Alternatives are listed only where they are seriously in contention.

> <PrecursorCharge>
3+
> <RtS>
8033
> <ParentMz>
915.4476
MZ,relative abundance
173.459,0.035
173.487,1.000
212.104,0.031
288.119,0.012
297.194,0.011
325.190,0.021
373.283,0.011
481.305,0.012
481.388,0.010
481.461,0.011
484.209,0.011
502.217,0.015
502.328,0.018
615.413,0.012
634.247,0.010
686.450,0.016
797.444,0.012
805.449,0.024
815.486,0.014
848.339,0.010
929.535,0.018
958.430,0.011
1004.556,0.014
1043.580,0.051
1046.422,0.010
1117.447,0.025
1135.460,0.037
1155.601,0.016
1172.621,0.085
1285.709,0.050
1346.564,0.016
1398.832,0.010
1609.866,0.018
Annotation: 373.283 y3 +LLK | 502.328 y4 +E | 615.413 y5 +L | 686.450 y6 +A | 815.486 y7 +E | 929.535 y8 +N | 1043.580 y9 +N | 1172.621 y10 +E | 1285.709 y11 +L | 805.449 y14²⁺ +PNI | 288.119 b3 +DAT | 502.217 b5 +N(deam)V | 1135.460 b12 | 1346.564 b14 +PN | 1155.601 y10-NH3 | 484.209 b5-H2O | 1046.422 b11-H2O | 1117.447 b12-H2O | 325.190 int PNI
Proposed peptide: DATN(deam)VGDEGGFAPNILENNEALELLK (95%)
Mods: deamidation on N4
Elemental formula: C118H186N30O45
Precursor mass error: +0.8 ppm
Matched intensity: 28%
Precursor neutral mass: 2743.321 Da
Residues the ladder does not order: D1-T3, N4-V5, G6-A12, P13-N14, L24-K26

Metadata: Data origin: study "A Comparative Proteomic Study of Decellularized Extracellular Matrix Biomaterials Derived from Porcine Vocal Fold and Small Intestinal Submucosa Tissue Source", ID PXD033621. Material from Sus scrofa was analysed. The protease used was trypsin. Recorded on Orbitrap Fusion.